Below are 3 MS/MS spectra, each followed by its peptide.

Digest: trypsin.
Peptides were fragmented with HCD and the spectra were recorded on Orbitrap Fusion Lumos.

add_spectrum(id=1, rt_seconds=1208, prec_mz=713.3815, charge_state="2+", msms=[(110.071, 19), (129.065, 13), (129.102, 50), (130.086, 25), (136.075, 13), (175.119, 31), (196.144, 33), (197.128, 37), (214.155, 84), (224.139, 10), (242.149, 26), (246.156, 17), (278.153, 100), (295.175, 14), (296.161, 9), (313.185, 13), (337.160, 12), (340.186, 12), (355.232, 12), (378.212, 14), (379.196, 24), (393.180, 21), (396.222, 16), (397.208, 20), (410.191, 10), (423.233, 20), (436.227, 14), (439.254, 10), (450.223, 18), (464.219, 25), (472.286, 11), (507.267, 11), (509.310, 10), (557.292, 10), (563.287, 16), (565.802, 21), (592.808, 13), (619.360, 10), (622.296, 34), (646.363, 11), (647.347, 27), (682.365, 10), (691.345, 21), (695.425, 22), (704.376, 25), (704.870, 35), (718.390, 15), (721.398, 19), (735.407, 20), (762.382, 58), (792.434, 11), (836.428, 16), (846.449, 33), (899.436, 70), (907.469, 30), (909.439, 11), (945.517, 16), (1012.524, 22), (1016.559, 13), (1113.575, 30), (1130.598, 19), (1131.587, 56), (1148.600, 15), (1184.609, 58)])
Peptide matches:
#1 QIATLHAQVADMK: 99%
Fragment matches: {"y2": 278.153, "y3": 393.180, "y4": 464.219, "y5": 563.287, "y6": 691.345, "y7": 762.382, "y8": 899.436, "y8^2+": 450.223, "y9": 1012.524, "y10": 1113.575, "y10^2+": 557.292, "y11": 1184.609, "y11^2+": 592.808, "b2": 242.149, "b3": 313.185, "b7": 735.407, "b11": 1148.600, "y1-H2O": 129.102, "y1-NH3": 130.086, "b2-H2O": 224.139, "b3-H2O": 295.175, "b3-NH3": 296.161, "b4-H2O": 396.222, "b4-NH3": 397.208, "b5-H2O": 509.310, "b6-H2O": 646.363, "b6-NH3": 647.347, "b7-NH3": 718.390, "b8-NH3": 846.449, "b8-H2O^2+": 423.233, "b9-NH3": 945.517, "b10-NH3": 1016.559, "b11-H2O": 1130.598, "b11-NH3": 1131.587, "b11-H2O^2+": 565.802, "a2": 214.155, "p-H2O^2+": 704.376, "p-NH3^2+": 704.870, "HAQ internal": 337.160, "HAQV internal": 436.227, "imm. H": 110.071}

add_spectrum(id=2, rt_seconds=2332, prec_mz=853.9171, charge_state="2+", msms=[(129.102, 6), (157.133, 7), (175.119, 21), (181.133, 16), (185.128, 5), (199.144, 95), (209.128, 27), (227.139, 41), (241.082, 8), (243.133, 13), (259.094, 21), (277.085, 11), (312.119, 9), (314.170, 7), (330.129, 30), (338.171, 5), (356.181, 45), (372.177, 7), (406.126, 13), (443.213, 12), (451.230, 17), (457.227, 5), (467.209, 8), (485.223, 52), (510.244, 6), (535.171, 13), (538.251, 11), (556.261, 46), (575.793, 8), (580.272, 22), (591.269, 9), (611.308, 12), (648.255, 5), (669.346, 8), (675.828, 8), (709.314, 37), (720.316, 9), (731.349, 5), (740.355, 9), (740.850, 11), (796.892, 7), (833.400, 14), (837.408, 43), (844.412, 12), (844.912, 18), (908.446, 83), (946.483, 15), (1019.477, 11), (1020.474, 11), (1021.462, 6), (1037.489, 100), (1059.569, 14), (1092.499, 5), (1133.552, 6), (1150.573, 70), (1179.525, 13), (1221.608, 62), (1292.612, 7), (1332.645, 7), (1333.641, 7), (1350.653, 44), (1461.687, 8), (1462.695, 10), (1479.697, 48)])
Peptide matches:
#1 M[Oxidation]EEEILLLEDQNSK: 90%
Fragment matches: {"y5": 591.269, "y6": 720.316, "y7": 833.400, "y8": 946.483, "y9": 1059.569, "b2": 277.085, "b3": 406.126, "b4": 535.171, "b5": 648.255, "y1-H2O": 129.102, "p-H2O^2+": 844.912}

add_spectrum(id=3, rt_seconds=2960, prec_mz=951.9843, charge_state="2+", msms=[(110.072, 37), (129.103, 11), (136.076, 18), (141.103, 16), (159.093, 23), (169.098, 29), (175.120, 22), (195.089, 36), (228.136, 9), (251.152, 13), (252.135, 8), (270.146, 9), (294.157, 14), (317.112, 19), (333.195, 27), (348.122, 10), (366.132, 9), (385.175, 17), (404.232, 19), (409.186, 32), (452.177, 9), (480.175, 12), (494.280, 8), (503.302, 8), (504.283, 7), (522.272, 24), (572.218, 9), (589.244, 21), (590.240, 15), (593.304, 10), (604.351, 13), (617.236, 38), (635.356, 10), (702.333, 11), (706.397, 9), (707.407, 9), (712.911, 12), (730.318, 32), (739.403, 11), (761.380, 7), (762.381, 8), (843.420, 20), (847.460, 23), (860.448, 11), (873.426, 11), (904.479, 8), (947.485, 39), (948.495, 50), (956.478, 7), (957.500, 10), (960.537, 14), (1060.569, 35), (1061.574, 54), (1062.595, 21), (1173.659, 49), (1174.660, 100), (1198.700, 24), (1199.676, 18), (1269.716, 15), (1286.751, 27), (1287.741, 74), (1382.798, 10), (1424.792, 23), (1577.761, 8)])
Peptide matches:
#1 DSNYHLLLSVQESLER: 99%
Fragment matches: {"y1": 175.120, "y4": 504.283, "y6": 761.380, "y7": 860.448, "y8": 947.485, "y9": 1060.569, "y10": 1173.659, "y11": 1286.751, "b3": 317.112, "b4": 480.175, "b5": 617.236, "b6": 730.318, "b8": 956.478, "y7-NH3": 843.420, "y9-NH3^2+": 522.272, "y11-NH3": 1269.716, "y11-NH3^2+": 635.356, "a4": 452.177, "a5": 589.244, "imm. H": 110.072, "imm. Y": 136.076}